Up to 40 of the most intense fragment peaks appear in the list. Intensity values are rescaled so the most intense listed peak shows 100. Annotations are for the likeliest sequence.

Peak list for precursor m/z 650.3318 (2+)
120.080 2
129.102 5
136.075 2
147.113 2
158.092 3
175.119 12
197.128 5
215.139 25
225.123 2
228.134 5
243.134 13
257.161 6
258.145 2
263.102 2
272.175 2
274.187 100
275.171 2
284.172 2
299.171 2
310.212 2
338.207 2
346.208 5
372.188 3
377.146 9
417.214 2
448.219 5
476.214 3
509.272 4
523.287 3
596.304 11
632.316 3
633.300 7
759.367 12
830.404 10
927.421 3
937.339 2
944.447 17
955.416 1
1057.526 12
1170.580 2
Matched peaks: -
Suggested sequence: no peptide assigned
Neutral mass: 1298.649 Da

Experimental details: Sample organism: Prevotella intermedia ATCC 25611 = DSM 20706. The sample: strain: ATCC 25611. The proteins underwent trypsin digestion. MS/MS acquired on Orbitrap Fusion Lumos.